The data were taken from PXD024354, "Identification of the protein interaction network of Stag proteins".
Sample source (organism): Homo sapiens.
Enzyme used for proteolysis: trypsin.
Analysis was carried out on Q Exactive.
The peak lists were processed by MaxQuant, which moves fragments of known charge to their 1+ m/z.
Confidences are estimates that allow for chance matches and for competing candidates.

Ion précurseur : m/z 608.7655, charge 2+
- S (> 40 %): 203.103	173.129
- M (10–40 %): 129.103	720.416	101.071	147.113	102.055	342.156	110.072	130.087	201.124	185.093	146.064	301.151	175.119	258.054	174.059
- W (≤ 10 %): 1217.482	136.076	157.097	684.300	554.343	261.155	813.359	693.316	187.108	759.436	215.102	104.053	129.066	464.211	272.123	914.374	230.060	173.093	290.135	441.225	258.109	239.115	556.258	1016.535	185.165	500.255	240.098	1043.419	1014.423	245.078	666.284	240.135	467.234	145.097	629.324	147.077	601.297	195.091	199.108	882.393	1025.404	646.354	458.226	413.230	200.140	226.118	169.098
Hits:
* FGHVDQENSPS: 0.99
PTMs: none | Calculated mass: 1215.5156 Da | Precursor error: +0.7 ppm | Intensity explained: 36% | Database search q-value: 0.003 | Taxon: Homo sapiens | Specificity: one end was not made by the enzyme
Peaks accounted for: 203.103 (y2) | 290.135 (y3) | 342.156 (b3) | 441.225 (b4) | 556.258 (b5) | 684.300 (b6) | 813.359 (b7) | 1014.423 (b9) | 185.093 (y2-H2O) | 272.123 (y3-H2O) | 413.230 (a4) | 101.071 (Q immonium) | 102.055 (E immonium) | 110.072 (H immonium)